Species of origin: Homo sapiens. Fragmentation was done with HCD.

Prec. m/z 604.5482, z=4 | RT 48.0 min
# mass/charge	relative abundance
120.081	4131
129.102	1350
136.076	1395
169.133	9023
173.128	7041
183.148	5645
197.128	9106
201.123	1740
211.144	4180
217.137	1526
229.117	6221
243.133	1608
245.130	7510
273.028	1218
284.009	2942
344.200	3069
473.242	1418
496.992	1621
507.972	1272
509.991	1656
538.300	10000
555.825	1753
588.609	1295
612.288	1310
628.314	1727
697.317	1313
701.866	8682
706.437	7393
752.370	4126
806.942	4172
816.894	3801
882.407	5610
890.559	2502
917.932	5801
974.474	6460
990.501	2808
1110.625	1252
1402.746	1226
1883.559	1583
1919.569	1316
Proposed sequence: GDVPVIAMETFGAHSFHAATTAGK [90%]
PTMs: none
Monoisotopic mass: 2414.1689 Da
Intensity explained: 26%
Bond coverage: 7 of 23
From protein: L-serine dehydratase/L-threonine deaminase (SDS, P20132)
Position in protein: 186-209
Stretches of unproven order: G1-V5, T10-F11, G12-H14, S15-K24
Fragment annotation: 990.501 -> y10, 628.314 -> y13++, 752.370 -> y15++, 816.894 -> y16++, 882.407 -> y17++, 588.609 -> y17+++, 917.932 -> y18++, 612.288 -> y18+++, 974.474 -> y19++, 129.102 -> y1-H2O, 120.081 -> Imm-F